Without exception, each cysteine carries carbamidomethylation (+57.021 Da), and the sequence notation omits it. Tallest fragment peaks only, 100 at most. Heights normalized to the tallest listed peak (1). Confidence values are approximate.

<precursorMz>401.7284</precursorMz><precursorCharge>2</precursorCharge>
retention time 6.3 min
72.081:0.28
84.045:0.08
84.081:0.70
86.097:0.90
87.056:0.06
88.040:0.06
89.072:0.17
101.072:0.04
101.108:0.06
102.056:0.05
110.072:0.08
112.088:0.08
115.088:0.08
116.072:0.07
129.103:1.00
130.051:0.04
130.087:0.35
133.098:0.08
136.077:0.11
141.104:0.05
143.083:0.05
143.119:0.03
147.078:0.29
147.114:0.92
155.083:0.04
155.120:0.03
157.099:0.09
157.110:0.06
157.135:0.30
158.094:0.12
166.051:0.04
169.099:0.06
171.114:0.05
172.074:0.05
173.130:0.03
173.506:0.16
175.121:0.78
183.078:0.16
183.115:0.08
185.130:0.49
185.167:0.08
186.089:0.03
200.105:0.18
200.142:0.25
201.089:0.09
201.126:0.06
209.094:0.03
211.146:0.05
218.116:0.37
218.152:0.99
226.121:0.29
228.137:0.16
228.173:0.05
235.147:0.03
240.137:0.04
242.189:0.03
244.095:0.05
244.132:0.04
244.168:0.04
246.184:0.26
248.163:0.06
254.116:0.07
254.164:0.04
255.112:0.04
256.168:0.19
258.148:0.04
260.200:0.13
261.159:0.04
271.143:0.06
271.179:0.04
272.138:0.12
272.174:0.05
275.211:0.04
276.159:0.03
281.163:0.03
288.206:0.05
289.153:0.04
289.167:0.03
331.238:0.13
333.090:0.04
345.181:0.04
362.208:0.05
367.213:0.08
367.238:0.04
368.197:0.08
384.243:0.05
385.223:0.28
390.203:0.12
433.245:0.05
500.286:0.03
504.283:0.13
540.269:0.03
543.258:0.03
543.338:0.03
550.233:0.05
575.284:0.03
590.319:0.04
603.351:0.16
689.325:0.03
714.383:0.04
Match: AQVAANTK [99%]
PTMs: none | Chemical formula: C33H59N11O12 | Mass error: +9.7 ppm | Measured neutral mass: 801.442 Da
Assignments:
y1-H2O 129.103
y1 147.114
Imm-K-NH3 84.081
y1-NH3 130.087
Imm-V 72.081
b2 200.105
y6 603.351
b2-NH3 183.078
y5 504.283
Imm-Q-NH3 84.045
Imm-N 87.056
Imm-K 101.108
y2 248.163
y3 362.208
y4 433.245
y7-NH3 714.383
a3 271.179
y5-NH3++ 244.132
Imm-Q 101.072
y3-NH3 345.181
b3-H2O 281.163

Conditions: organism=Saccharomyces cerevisiae. Experimental condition: method: nano C18 LC, Orbitrap Fusion DDA, label-free. The digest was prepared with trypsin. The spectra were recorded with HCD fragmentation.